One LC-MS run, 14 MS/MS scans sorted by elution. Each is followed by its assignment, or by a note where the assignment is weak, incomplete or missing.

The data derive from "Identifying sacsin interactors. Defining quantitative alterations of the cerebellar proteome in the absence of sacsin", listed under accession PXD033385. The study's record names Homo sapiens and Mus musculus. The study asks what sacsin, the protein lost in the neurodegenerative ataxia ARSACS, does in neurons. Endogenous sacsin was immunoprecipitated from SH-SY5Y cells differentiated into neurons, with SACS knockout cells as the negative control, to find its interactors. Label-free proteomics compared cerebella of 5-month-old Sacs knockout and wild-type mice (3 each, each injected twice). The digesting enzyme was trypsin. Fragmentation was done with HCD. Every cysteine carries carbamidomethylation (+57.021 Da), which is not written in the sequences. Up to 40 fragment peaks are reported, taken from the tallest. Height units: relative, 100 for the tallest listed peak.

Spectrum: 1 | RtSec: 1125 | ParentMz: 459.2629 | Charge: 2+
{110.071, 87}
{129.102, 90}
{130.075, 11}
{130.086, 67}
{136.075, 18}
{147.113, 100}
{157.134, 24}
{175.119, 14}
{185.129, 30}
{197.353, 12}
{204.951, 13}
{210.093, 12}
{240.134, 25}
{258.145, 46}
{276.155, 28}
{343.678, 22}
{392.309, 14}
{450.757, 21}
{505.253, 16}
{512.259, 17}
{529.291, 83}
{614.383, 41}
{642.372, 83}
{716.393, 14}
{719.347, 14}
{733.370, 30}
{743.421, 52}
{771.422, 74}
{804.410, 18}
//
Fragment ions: no ion series assigned
Match: no peptide assigned

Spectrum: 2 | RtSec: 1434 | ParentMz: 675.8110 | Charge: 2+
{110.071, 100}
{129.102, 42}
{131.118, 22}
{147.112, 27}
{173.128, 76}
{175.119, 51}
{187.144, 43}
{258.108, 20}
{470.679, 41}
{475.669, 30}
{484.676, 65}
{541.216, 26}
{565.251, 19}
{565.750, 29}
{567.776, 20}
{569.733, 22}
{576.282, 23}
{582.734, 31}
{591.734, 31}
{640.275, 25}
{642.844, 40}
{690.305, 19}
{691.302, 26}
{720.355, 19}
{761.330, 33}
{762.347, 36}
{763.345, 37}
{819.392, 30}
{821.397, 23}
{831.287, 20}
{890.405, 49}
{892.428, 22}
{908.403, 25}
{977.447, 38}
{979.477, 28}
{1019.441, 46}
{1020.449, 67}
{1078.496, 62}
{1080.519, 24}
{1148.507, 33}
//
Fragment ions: no ion series assigned
Match: no peptide assigned

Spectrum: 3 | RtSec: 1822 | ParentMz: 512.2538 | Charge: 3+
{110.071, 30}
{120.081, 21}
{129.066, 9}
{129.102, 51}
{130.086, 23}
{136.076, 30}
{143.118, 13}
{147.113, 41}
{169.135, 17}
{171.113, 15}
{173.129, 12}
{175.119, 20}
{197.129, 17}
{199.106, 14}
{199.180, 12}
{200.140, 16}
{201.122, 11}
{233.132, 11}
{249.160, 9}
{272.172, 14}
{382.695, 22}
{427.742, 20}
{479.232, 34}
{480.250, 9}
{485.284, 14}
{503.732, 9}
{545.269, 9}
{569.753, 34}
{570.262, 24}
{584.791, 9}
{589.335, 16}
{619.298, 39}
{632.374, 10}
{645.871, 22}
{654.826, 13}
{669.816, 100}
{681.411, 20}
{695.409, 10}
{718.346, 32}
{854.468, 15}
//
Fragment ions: 175.119 (y1 +R) | 382.695 (y6^2+) | 569.753 (y9^2+ +CVD) | 619.298 (y10^2+ +V) | 669.816 (y11^2+ +T) | 718.346 (y12^2+ +P) | 479.232 (y12^3+) | 197.129 (b2 +VP) | 169.135 (a2)
Match: VPTVCVDMSTNRR
Confidence: 95%
Molecular formula: C61H107N21O21S2; Precursor error: +0.3 ppm; Matched intensity: 37%; Cleavages seen: 6 of 12; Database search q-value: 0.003; Protein: Serine/threonine-protein kinase A-Raf (Araf, P04627); Organism: Mus musculus

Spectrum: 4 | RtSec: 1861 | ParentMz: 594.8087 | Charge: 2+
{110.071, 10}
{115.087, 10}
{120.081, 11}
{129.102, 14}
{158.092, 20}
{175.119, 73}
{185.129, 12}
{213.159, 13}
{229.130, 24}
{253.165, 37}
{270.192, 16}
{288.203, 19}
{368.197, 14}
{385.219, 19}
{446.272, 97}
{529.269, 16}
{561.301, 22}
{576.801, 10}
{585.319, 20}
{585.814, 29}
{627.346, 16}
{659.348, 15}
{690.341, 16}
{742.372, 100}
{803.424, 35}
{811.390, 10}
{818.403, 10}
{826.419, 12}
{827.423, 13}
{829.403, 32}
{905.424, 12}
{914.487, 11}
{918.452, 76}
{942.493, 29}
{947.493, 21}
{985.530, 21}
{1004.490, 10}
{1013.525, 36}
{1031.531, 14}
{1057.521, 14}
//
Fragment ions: no ion series assigned
Match: unknown

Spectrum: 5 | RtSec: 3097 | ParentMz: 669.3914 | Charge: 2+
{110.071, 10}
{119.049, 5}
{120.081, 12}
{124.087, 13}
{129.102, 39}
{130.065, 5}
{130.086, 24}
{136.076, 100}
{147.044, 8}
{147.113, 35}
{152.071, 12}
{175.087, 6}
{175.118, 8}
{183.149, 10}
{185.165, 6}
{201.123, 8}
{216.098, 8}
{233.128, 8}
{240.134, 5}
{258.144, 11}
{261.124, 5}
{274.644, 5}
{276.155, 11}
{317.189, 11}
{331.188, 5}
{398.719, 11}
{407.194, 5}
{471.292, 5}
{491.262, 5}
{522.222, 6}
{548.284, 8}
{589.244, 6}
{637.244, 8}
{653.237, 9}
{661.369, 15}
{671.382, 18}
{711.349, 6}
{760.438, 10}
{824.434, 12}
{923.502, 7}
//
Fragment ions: 147.113 (y1 +K) | 258.144 (b2 +KE) | 129.102 (y1-H2O) | 130.086 (y1-NH3) | 240.134 (b2-H2O) | 110.071 (H immonium)
Match: KETDHIGALILK
Confidence: 50%
Lower-ranked matches: PLVTHRFPLEK selected as M+1 20%; anything else 30%

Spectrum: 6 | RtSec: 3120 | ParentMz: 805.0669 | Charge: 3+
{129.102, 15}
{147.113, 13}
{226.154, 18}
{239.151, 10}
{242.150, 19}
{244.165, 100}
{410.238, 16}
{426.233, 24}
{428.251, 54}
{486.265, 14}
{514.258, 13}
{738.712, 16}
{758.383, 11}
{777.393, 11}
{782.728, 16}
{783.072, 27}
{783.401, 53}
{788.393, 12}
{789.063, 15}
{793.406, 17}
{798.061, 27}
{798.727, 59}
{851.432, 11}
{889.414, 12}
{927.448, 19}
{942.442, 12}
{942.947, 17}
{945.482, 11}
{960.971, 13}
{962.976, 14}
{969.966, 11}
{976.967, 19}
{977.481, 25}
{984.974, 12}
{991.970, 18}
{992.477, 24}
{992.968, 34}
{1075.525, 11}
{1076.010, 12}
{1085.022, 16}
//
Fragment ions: no ion series assigned
Match: no reliable match

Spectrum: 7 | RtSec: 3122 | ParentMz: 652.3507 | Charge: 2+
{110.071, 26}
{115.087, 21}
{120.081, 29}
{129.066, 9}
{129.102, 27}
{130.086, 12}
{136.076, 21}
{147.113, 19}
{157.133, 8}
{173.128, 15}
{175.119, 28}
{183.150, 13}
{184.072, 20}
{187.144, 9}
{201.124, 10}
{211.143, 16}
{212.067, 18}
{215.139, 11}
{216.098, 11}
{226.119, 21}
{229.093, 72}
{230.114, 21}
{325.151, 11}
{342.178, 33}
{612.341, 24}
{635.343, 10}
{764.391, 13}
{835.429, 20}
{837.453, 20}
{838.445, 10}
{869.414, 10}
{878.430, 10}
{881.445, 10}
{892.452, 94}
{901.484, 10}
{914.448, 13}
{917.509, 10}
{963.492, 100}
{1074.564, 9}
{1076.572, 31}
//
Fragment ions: no ion series assigned
Match: not identified
Seems to contain ions of: NNLAGAEELFAR (2+), giving 175.119 (y1) | 229.093 (b2) | 342.178 (b3) | 764.391 (y6) | 835.429 (y7) | 892.452 (y8) | 963.492 (y9) | 1076.572 (y10)

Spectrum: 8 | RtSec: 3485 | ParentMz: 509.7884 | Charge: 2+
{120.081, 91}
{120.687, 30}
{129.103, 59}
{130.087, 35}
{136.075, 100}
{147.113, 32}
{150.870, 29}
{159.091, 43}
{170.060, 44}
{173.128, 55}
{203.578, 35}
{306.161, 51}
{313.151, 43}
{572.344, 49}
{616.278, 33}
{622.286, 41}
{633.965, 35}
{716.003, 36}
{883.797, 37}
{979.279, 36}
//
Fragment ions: no ion series assigned
Match: unknown

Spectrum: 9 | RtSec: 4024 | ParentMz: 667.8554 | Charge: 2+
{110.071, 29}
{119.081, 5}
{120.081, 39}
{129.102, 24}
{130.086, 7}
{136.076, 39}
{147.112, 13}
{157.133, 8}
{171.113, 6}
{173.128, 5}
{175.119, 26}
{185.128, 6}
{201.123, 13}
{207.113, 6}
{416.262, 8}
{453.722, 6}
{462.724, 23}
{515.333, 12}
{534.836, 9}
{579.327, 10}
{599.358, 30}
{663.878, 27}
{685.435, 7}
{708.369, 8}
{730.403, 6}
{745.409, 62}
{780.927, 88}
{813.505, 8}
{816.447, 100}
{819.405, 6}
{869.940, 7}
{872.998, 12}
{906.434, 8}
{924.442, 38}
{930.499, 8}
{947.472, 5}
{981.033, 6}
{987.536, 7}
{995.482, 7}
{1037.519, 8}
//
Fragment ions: no ion series assigned
Match: unidentified
Seems to contain ions of: KHEAIETDIAAYEERVQAVVAVAR (4+), giving 175.119 (y1) | 416.262 (y4) | 515.333 (y5) | 579.327 (b5) | 685.435 (y7) | 708.369 (b6) | 924.442 (b8) | 1037.519 (b9)

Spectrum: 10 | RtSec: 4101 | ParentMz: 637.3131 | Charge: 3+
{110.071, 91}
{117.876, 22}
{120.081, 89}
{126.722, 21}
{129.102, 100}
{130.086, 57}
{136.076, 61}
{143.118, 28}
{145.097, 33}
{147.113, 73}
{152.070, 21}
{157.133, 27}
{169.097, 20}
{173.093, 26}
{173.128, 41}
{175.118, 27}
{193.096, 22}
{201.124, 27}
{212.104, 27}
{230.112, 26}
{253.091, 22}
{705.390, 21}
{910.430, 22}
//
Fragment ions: no ion series assigned
Match: not identified

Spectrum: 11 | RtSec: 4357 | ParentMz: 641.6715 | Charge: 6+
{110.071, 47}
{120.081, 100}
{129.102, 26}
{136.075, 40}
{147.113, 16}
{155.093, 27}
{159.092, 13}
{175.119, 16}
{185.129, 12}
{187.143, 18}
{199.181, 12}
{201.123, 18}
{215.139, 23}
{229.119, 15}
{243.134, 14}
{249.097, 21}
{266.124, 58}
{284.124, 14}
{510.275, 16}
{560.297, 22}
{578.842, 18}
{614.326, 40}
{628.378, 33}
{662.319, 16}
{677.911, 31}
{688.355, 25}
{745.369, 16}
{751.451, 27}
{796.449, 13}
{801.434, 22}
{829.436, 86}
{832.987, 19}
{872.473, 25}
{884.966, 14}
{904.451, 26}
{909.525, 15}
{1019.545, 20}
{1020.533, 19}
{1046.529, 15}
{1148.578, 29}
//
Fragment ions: no ion series assigned
Match: none found

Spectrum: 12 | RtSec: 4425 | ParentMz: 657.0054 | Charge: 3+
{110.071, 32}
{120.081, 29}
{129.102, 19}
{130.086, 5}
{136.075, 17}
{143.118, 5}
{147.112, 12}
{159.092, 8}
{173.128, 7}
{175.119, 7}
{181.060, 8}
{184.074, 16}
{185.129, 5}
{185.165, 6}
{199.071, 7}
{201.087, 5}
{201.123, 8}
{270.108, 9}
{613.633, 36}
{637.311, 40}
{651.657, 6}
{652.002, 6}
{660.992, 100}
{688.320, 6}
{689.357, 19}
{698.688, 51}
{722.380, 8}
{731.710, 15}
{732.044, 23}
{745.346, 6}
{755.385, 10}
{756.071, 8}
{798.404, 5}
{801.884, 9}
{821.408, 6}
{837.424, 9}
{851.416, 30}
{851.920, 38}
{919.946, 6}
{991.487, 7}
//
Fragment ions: no ion series assigned
Match: unidentified

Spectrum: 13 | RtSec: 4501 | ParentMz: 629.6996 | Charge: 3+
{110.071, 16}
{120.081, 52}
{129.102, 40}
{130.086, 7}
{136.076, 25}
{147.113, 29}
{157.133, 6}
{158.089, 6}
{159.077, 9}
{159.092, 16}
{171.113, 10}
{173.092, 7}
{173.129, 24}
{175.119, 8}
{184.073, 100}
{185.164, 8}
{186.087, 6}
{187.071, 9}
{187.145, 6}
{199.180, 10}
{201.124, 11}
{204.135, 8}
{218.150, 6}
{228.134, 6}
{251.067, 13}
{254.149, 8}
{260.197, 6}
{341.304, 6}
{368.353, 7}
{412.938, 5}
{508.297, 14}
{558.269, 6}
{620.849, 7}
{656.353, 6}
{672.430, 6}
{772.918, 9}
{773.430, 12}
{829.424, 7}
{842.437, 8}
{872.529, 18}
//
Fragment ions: no ion series assigned
Match: no peptide assigned

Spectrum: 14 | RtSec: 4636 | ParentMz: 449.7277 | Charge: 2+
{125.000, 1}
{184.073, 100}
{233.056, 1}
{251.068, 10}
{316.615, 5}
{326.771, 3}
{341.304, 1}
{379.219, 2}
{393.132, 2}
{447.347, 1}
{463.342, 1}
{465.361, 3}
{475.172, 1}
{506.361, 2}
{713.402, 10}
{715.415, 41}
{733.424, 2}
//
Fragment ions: no ion series assigned
Match: no peptide assigned